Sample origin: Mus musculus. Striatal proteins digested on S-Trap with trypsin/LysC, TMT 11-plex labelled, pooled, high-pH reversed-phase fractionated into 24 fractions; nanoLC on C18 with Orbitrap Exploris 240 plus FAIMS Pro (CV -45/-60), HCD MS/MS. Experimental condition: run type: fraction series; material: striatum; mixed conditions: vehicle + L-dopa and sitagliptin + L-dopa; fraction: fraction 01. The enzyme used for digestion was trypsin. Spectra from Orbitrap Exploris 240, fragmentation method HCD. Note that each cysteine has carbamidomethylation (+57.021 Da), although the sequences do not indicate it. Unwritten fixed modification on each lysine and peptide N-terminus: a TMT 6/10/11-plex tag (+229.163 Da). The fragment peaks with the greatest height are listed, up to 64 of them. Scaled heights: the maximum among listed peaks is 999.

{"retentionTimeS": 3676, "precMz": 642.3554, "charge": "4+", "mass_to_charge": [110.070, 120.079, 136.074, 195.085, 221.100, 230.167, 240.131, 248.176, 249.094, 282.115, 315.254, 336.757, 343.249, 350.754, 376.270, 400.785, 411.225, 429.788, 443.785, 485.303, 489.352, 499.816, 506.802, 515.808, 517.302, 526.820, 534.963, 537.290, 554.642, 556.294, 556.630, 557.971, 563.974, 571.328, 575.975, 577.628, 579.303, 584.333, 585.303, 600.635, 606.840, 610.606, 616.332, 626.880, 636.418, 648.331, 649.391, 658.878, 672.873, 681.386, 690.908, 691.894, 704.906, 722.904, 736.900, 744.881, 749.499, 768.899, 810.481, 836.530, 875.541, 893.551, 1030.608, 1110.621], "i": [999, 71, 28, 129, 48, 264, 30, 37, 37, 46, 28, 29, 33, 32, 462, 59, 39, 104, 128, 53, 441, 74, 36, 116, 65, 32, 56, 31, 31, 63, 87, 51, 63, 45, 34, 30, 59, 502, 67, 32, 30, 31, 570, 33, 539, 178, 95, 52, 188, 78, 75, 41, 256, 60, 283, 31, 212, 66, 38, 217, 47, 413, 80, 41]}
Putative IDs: {"LKGEM(ox)M(ox)DLQHGSLFLK": 0.99}
Error: -13.3 ppm | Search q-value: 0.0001 | From protein: L-lactate dehydrogenase A chain (Ldha, P06151) | Neutral mass: 2565.392 Da | Stretches of unproven order: G3-E4, M6-D7, L8-Q9
Fragment annotation: 110.07 [immonium H], 636.42 [y3], 376.27 [y1], 489.35 [y2], 893.55 [y6], 230.17 [whole tag], 836.53 [y5], 749.50 [y4], 648.33 [b7^2], 195.09 [internal HG], 443.79 [b4^2], 515.81 [y7^2], 1030.61 [y7], 120.08 [immonium F], 768.90 [b9^2], 517.30 [b5^2], 875.54 [y6-H2O], 282.12 [internal HGS], 571.33 [y8-NH3^2], 506.80 [y7-H2O^2], 343.25 [b1], 350.75 [b2^2], 577.63 [b11^3], 315.25 [a1]